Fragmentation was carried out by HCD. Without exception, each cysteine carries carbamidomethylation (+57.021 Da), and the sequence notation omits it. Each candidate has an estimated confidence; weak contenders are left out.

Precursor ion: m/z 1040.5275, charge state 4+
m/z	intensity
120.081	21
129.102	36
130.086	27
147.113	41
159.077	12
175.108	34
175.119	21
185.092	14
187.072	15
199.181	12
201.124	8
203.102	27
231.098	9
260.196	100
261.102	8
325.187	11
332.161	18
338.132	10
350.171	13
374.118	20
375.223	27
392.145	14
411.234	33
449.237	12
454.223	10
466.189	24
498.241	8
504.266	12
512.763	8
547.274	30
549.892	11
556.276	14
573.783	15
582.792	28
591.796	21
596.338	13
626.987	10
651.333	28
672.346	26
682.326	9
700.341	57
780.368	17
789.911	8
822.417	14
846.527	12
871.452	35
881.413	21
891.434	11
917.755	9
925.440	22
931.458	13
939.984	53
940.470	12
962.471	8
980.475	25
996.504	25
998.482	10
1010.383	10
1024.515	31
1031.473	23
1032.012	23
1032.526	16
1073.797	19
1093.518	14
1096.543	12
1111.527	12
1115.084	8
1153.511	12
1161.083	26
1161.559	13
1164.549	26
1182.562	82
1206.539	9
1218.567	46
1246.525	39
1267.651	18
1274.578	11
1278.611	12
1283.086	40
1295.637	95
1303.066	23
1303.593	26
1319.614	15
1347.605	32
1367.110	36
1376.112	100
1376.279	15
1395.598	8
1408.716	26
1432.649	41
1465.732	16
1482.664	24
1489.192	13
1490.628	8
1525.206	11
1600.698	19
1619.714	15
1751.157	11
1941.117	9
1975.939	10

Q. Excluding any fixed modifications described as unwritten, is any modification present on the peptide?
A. No.

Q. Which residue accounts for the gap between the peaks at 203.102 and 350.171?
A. For a gap of 147.069, the match is phenylalanine (F), with residue mass 147.068.

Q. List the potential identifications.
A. TTFVNHPQVSALLGEEDEEALHYLTRVEVTEFEDIK
Conf.: 0.99

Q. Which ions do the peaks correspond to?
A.
| m/z | ion |
|---|---|
| 260.20 | y2 |
| 700.34 | b6 |
| 939.98 | y15²⁺ |
| 147.11 | y1 |
| 129.10 | y1-H2O |
| 871.45 | y14²⁺ |
| 175.11 | a2 |
| 1024.52 | b9 |
| 547.27 | b10-H2O²⁺ |
| 651.33 | y5 |
| 582.79 | b11-H2O²⁺ |
| 203.10 | b2 |
| 375.22 | y3 |
| 130.09 | y1-NH3 |
| 672.35 | a6 |
| 1161.08 | y19²⁺ |
| 980.48 | y8 |
| 925.44 | b8 |
| 591.80 | b11²⁺ |
| 120.08 | F immonium |
| 881.41 | y7 |
| 374.12 | int. EED |
| 332.16 | b3-H2O |
| 780.37 | y6 |
| 1465.73 | y12 |
| 556.28 | b10²⁺ |
| 185.09 | b2-H2O |
| 392.15 | int. FED |
| 596.34 | int. PQVSAL |
| 931.46 | y15-NH3²⁺ |
| 350.17 | b3 |
| 504.27 | y4 |
| 449.24 | b4 |
| 325.19 | int. PQV |
| 626.99 | y15³⁺ |
| 454.22 | b8-H2O²⁺ |
| 682.33 | b6-H2O |
| 917.76 | y23³⁺ |
| 962.47 | y8-H2O |
| 498.24 | int. FVNH |
| 789.91 | y13²⁺ |
| 512.76 | b9²⁺ |

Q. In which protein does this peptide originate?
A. Protein SET (SET, Q01105), residues 97 to 132.

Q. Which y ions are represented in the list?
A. y1, y2, y3, y4, y5, y6, y7, y8, y12, y13, y14, y15, y19 and y23.

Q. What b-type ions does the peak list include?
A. b2, b3, b4, b6, b8, b9, b10 and b11.

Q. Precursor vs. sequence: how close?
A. Error in ppm: +9.0 (calculated m/z 1040.5181).